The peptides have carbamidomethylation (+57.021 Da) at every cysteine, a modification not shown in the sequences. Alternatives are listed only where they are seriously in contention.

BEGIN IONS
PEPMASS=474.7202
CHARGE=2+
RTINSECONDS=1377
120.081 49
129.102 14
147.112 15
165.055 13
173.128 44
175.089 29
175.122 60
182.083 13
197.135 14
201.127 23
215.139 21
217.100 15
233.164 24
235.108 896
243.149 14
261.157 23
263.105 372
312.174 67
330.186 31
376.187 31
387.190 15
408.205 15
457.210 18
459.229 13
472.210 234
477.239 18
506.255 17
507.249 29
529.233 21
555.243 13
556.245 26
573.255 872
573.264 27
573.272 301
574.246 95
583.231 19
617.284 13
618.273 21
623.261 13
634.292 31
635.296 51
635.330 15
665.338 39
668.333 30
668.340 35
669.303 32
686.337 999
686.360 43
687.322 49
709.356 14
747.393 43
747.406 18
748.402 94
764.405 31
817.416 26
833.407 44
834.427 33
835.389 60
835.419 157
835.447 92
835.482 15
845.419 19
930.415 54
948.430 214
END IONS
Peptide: DFLTCHR
Estimated confidence: secure
Modifications: only the fixed ones
Formula: C40H61N13O12S
Explained intensity: 69%
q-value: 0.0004
Precursor neutral mass: 947.426 Da
Peak identities:
- 120.081: imm. F
- 175.122: y1
- 215.139: internal LT
- 235.108: a2
- 263.105: b2
- 312.174: y2
- 376.187: b3
- 408.205: y6-18(2+)
- 459.229: b4-18
- 472.210: y3
- 477.239: b4
- 555.243: y4-18
- 573.255: y4
- 668.333: y5-18
- 669.303: y5-17
- 686.337: y5
- 833.407: y6
- 948.430: parent

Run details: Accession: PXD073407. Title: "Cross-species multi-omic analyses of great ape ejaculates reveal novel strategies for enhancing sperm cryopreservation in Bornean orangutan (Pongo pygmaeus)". The study covers Pan troglodytes and Pongo pygmaeus. Experimental condition: material: seminal plasma. Proteins were proteolysed with trypsin. The peptides were measured on Orbitrap Fusion.